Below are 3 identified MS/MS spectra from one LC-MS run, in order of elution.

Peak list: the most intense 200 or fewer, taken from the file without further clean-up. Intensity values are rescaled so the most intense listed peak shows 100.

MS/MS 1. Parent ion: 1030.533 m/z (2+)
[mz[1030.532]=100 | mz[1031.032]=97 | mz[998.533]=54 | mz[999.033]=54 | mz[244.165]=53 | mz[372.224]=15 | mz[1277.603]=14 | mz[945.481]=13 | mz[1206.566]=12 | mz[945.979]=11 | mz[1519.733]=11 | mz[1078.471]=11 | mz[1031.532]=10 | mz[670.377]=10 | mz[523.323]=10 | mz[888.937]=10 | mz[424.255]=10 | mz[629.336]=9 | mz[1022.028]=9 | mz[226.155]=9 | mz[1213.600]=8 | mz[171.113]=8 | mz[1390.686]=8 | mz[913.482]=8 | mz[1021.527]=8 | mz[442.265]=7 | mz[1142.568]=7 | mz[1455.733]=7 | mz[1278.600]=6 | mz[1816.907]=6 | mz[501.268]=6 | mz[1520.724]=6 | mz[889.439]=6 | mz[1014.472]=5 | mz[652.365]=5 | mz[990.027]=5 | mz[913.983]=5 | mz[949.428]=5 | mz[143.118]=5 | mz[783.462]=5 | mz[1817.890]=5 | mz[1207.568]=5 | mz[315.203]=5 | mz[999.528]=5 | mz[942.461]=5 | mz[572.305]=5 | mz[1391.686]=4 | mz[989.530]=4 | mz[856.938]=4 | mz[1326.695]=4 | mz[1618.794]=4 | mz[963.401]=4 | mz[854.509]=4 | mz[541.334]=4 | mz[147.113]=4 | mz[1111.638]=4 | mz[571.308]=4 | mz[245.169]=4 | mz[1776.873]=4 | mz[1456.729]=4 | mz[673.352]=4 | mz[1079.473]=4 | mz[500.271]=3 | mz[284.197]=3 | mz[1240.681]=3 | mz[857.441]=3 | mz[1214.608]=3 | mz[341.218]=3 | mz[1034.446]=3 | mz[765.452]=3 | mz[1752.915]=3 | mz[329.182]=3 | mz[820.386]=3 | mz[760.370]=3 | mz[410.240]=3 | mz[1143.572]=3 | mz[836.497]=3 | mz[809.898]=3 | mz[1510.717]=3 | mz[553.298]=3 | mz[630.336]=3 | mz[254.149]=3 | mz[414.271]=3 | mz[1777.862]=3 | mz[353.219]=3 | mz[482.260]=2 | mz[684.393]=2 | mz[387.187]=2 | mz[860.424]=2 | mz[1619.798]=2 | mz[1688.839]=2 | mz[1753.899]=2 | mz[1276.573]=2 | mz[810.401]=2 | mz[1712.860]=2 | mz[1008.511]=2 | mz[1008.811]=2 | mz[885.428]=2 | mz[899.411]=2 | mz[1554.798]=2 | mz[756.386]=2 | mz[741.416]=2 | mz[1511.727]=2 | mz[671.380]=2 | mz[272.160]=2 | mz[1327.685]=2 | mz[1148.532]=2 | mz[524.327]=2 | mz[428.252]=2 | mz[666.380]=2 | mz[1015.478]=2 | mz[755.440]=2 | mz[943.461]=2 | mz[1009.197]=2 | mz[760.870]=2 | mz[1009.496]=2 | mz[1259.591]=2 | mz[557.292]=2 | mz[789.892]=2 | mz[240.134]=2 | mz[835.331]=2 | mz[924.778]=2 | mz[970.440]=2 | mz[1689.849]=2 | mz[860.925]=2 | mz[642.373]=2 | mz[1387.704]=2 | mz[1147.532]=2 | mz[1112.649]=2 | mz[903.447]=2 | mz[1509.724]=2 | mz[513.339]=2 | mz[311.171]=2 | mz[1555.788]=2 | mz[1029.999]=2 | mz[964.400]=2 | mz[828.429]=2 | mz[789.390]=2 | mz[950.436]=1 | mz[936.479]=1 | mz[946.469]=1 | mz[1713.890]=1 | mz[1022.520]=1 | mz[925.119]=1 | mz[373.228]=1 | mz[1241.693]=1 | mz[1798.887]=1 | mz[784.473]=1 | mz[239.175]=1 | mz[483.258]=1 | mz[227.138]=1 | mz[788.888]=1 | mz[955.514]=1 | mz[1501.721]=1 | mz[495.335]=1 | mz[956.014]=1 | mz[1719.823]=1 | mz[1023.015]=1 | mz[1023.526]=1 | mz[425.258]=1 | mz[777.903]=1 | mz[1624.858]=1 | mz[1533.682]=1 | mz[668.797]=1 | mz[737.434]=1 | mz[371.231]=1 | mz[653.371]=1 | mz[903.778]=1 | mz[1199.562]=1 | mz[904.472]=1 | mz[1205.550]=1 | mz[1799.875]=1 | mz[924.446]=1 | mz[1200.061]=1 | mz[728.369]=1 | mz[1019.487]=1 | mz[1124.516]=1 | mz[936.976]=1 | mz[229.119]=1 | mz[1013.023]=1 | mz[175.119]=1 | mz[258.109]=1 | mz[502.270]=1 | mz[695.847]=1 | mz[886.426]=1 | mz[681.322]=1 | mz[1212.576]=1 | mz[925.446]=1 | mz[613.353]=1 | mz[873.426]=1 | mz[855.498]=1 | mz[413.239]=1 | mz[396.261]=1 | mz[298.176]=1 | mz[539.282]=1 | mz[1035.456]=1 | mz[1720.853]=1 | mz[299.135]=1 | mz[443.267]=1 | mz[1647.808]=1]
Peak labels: y1 at 147.113, y2 at 244.165, y3 at 315.203, y4 at 372.224, y5 at 501.268, y6 at 572.305, y7 at 673.352, y8 at 820.386, y9 at 949.428, y10 at 1078.471, y11 at 1206.566, y12 at 1277.603, y13 at 1390.686, y13^2+ at 695.847, y14 at 1519.733, y14^2+ at 760.370, y15 at 1618.794, y15^2+ at 809.898, y16^2+ at 860.424, y17 at 1776.873, y17^2+ at 888.937, y18^2+ at 945.481, b2 at 171.113, b3 at 284.197, b4 at 341.218, b5 at 442.265, b6 at 541.334, b7 at 670.377, b8 at 783.462, b11 at 1111.638, b12 at 1240.681, b13 at 1387.704, b16 at 1688.839, b18 at 1816.907, y2-18 at 226.155, y2-17 at 227.138, y3-17 at 298.176, y8-64 at 756.386, y9-64 at 885.428, y10-64 at 1014.472, y11-64 at 1142.568, y12-64 at 1213.600, y12-18 at 1259.591, y13-64 at 1326.695, y14-64 at 1455.733, y14-18 at 1501.721, y14-64^2+ at 728.369, y15-64 at 1554.798, y15-64^2+ at 777.903, y16-64^2+ at 828.429, y17-64 at 1712.860, y17-64^2+ at 856.938, y18-64^2+ at 913.482, y18-18^2+ at 936.479, b5-18 at 424.255, b6-18 at 523.323, b7-18 at 652.365, b8-18 at 765.452, b18-18 at 1798.887, a2 at 143.118, a5 at 414.271, a6 at 513.339, prec-64^2+ at 998.533, prec-18^2+ at 1021.527, prec^2+ at 1030.532, int(VE) at 229.119, int(IGT-18) at 254.149, int(AEG) at 258.109, int(IGT) at 272.160, int(AKE-18) at 311.171, int(AKE) at 329.182, int(VIGT) at 371.231, int(KEE) at 387.187, int(VELA) at 413.239, y2 isotope at 245.169, y4 isotope at 373.228, b5-18 isotope at 425.258, b5 isotope at 443.267, y5 isotope at 502.270, b6-18 isotope at 524.327, b7-18 isotope at 653.371, b7 isotope at 671.380, y14^2+ isotope at 760.870, y15^2+ isotope at 810.401, y17-64^2+ isotope at 857.441, y16^2+ isotope at 860.925, y9-64 isotope at 886.426, y17^2+ isotope at 889.439, y18-64^2+ isotope at 913.983, y18-18^2+ isotope at 936.976, y18^2+ isotope at 945.979, y9 isotope at 950.436, prec-64^2+ isotope at 999.033, prec-64^2+ 2nd isotope at 999.528, y10-64 isotope at 1015.478, prec-18^2+ isotope at 1022.028, prec-18^2+ 2nd isotope at 1022.520, prec-18^2+ 3rd isotope at 1023.015, prec^2+ isotope at 1031.032, prec^2+ 2nd isotope at 1031.532, y10 isotope at 1079.473, b11 isotope at 1112.649, y11-64 isotope at 1143.572, y11 isotope at 1207.568, y12-64 isotope at 1214.608, b12 isotope at 1241.693, y12 isotope at 1278.600, y13 isotope at 1391.686, y14-64 isotope at 1456.729, y14 isotope at 1520.724, y15-64 isotope at 1555.788, y15 isotope at 1619.798, b16 isotope at 1689.849, y17 isotope at 1777.862
Rank 1: AVIGTVELAKEEM(ox)TAEGAPK, very high, 99%
Elemental formula: C88H150N22O32S
Monoisotopic mass: 2059.0507 Da
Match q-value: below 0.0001
From protein: Eukaryotic elongation factor-1 B gamma (EEF1Bgamma, D7G6C4)
Location: 200-219

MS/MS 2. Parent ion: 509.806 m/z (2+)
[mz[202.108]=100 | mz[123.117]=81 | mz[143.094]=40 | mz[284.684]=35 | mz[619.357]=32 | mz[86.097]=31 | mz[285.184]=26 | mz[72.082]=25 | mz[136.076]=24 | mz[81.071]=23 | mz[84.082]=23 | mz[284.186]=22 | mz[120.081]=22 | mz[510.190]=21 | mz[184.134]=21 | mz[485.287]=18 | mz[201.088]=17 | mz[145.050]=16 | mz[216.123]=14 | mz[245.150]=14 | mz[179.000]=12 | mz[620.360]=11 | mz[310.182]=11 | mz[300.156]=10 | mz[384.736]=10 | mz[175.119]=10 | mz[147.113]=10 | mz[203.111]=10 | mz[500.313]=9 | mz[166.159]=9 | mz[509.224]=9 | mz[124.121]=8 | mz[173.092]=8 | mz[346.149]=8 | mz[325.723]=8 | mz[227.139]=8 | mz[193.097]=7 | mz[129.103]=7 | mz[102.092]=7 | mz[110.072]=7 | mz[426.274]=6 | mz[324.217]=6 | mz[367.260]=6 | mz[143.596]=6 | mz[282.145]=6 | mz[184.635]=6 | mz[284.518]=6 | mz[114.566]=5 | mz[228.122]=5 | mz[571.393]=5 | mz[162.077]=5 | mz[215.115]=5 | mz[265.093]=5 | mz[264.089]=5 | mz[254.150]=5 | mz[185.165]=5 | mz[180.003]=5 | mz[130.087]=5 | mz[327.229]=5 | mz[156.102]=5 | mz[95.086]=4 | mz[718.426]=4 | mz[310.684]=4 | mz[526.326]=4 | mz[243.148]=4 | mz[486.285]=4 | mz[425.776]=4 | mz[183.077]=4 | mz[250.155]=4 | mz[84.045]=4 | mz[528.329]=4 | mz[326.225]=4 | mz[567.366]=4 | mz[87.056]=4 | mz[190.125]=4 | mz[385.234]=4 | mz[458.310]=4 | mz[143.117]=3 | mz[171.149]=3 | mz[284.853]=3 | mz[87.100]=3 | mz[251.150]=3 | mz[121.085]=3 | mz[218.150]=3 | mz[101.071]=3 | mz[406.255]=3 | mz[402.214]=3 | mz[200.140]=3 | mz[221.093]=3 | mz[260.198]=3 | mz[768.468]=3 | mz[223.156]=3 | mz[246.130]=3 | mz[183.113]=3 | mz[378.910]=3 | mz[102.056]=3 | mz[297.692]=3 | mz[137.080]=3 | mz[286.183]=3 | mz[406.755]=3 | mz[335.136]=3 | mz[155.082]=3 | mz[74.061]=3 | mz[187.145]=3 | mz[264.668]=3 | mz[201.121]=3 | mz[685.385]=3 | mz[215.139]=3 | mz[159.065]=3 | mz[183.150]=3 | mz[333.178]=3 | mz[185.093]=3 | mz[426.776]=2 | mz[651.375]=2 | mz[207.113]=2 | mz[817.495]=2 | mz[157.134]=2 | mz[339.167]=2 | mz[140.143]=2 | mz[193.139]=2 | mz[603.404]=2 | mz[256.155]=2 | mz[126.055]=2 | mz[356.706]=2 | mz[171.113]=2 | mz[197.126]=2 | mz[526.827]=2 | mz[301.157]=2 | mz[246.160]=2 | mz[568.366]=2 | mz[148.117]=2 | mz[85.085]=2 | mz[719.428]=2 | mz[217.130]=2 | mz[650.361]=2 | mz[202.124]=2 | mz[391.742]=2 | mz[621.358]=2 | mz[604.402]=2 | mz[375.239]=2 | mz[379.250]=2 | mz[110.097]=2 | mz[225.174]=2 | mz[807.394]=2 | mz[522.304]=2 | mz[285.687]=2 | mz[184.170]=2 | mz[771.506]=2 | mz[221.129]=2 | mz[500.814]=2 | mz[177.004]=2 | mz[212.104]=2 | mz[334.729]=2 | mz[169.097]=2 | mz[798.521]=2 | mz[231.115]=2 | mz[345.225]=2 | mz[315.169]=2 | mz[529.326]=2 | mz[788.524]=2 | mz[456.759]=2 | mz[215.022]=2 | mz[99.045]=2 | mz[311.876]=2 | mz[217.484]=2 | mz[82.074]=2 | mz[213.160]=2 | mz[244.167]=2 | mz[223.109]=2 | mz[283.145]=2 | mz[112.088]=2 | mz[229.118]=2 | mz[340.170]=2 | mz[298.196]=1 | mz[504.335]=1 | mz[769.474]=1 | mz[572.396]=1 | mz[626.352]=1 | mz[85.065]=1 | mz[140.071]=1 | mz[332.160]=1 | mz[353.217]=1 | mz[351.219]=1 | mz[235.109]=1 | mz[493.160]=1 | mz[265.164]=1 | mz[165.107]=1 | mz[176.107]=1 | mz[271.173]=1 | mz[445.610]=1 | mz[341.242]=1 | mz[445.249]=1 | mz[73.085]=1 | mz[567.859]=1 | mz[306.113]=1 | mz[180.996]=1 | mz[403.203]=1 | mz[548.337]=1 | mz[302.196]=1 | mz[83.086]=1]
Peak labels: y1 at 175.119, y2 at 246.160, y3 at 345.225, y4 at 458.310, y5 at 571.393, y7 at 798.521, b2 at 221.093, b3 at 335.136, a2 at 193.097, imm V at 72.082, imm L/I at 86.097, imm N at 87.056, imm R-17 at 112.088, imm Y at 136.076, imm V isotope at 73.085, imm L/I isotope at 87.100, imm Y isotope at 137.080, y5 isotope at 572.396
Rank 1: GYNILLVAR, high, 90%
Elemental formula: C47H79N13O12
Monoisotopic mass: 1017.5971 Da
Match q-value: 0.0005
From protein: Uncharacterized protein (Esi_0095_0093, D8LU78)
Location: 56-64

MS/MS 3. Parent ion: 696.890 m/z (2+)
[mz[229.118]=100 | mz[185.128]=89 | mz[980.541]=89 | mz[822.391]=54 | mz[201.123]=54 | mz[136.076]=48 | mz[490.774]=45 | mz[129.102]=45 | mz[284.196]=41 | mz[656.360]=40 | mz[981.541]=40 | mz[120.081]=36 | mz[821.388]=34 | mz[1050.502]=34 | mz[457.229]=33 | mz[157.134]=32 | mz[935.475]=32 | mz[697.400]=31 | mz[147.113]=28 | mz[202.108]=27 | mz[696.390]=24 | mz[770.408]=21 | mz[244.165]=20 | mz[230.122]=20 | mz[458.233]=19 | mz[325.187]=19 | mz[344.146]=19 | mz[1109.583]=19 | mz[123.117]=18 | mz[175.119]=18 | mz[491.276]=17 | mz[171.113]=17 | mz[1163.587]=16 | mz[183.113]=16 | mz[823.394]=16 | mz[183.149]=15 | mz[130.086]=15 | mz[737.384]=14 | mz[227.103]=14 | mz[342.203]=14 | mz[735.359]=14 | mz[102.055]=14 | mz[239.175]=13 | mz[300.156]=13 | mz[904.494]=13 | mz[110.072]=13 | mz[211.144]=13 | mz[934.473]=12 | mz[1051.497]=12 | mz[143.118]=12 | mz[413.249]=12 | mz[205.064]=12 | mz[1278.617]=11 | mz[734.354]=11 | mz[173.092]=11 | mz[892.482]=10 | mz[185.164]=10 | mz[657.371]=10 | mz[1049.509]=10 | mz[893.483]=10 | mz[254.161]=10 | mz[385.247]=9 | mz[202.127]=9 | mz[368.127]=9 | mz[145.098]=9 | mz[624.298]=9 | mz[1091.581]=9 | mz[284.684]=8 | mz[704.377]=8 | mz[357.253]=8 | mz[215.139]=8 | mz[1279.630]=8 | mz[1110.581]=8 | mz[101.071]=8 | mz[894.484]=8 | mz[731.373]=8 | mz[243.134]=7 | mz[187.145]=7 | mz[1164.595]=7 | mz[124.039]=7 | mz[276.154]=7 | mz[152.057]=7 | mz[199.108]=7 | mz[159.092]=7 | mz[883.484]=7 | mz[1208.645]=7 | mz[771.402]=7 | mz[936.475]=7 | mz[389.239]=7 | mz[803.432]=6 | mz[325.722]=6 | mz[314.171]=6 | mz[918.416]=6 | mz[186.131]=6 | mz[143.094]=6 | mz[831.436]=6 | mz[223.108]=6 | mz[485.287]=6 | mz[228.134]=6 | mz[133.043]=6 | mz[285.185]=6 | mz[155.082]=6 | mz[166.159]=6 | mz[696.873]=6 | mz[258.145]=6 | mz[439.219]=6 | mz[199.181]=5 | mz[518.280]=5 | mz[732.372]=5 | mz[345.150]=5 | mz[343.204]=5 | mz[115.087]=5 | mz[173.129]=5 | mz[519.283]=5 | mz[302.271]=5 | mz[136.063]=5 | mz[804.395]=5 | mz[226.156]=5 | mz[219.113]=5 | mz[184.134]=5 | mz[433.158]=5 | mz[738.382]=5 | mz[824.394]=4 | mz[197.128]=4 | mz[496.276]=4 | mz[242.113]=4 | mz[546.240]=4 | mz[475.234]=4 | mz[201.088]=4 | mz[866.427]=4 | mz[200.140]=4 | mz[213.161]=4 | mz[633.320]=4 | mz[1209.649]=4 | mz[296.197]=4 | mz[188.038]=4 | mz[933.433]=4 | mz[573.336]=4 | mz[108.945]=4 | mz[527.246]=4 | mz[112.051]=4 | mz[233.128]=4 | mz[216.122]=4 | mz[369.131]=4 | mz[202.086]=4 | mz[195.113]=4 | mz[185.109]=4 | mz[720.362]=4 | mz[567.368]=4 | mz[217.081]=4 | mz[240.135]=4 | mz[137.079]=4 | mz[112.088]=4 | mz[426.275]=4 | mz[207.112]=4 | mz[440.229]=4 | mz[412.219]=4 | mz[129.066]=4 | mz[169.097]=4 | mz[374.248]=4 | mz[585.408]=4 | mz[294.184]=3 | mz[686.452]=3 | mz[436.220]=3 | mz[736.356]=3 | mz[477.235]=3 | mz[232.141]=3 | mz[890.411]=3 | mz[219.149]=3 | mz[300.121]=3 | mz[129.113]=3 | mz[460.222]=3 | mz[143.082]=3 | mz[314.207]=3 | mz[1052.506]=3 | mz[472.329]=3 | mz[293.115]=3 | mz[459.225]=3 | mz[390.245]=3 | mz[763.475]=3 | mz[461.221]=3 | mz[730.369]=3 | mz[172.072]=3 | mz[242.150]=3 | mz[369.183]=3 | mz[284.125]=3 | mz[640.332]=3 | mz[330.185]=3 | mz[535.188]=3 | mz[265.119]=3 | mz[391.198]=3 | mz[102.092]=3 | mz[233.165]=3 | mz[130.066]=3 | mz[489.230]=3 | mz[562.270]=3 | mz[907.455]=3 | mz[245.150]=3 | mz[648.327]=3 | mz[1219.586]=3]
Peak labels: y1 at 147.113, y2 at 244.165, y3 at 357.253, y6 at 656.360, y7 at 770.408, y8 at 883.484, y9 at 980.541, y9^2+ at 490.774, y10 at 1109.583, y11 at 1208.645, b2 at 185.128, b3 at 284.196, y1-18 at 129.102, y1-17 at 130.086, y2-18 at 226.156, y10-18 at 1091.581, a2 at 157.134, int(PSD) at 300.121, int(AVE) at 300.156, int(PLN) at 325.187, int(LNPS) at 412.219, int(PLNPSD) at 624.298, imm E at 102.055, b2 isotope at 186.131, y9^2+ isotope at 491.276, y9 isotope at 981.541, y10 isotope at 1110.581, y11 isotope at 1209.649
Rank 1: LAVEPLNPSDLPK, very high, 99%
Elemental formula: C63H105N15O20
Monoisotopic mass: 1391.7660 Da
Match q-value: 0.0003
From protein: Snu114, GTPase of the U5 snRNP particle (Snu114, D8LIZ9)
Location: 600-612
Likely interfering peptide: LDLDISSEELEK (2+, m/z 695.85): b2 at 229.118, y2 at 276.154, b3 at 342.203, y3 at 389.239, b4 at 457.229, y4 at 518.280, y6 at 734.354, y7 at 821.388, y8 at 934.473

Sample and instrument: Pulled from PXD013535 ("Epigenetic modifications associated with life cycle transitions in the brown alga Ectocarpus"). This one is from Ectocarpus siliculosus. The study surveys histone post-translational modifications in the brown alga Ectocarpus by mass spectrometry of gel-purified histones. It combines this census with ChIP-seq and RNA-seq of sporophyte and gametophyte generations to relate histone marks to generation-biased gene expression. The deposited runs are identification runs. Recorded for this sample: strain: Ec32; material: histones from isolated nuclei; extract: acid-extracted histones, SDS-PAGE gel band, protease digest. Protein digestion was performed with trypsin. The measurements used Q Exactive HF-X as the mass spectrometer and HCD for fragmentation.